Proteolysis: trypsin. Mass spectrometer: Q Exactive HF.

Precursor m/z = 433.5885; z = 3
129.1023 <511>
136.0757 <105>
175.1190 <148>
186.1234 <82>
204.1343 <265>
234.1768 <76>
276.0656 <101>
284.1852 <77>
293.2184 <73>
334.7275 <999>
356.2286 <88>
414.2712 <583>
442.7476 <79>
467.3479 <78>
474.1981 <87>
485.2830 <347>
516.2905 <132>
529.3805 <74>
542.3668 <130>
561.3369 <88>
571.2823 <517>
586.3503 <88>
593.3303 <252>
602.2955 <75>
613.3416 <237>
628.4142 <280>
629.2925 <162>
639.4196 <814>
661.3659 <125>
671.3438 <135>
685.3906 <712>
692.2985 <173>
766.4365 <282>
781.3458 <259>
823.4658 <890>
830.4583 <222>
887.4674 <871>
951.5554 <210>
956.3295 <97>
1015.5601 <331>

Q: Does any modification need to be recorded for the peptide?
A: Yes. What should be reported: oxidation on M7.

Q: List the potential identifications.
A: IGLKGPM[Oxidation]ATPIGK (99%)

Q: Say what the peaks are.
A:
- y1-H2O, 129.1023
- y2-H2O, 186.1234
- y2, 204.1343
- GLKG internal, 356.2286
- y4, 414.2712
- y12-CH4SO^2+, 561.3369
- y6, 586.3503
- y12^2+, 593.3303
- b8-H2O, 766.4365
- y9-CH4SO, 823.4658
- y9, 887.4674
- y10, 1015.5601

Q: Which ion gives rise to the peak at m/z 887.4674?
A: m/z 887.4674, ion y9, the last 9 residues (GPMATPIGK), charge 1+.

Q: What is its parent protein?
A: Isopropylmalate dehydrogenase-like domain-containing protein (CHLRE_02g143250v5, A0A2K3E3Z0), residues 71 to 83.

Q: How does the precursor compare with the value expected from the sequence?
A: The calculated m/z is 433.5882, so the error is +0.7 ppm.